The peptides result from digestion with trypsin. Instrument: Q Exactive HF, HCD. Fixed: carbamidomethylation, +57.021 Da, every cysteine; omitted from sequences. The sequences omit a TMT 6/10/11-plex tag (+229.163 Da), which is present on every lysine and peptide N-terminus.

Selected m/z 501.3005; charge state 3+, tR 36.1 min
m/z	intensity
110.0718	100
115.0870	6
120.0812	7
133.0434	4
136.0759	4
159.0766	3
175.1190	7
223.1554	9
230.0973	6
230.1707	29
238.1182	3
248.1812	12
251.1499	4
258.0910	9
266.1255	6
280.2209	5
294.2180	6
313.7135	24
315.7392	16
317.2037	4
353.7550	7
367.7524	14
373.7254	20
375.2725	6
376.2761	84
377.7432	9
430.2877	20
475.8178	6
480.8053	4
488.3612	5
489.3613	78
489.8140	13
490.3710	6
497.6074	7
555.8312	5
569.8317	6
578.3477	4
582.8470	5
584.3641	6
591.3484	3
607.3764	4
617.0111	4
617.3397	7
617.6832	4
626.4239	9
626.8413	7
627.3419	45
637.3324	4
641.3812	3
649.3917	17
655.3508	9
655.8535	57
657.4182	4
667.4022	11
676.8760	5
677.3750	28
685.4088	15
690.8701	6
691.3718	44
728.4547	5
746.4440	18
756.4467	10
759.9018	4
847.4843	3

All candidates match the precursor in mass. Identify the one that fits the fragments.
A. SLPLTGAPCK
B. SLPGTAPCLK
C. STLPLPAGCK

B.

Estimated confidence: confident, 99%
Explained peaks: 133.04 = immonium C(cam), 230.17 = whole tag, 317.20 = b1, 373.73 = y4++, 376.28 = y1, 430.29 = b2, 489.36 = y2, 584.36 = b4, 649.39 = y3, 657.42 = a5, 667.40 = b5-H2O, 685.41 = b5, 728.45 = a6, 746.44 = y4, 756.45 = b6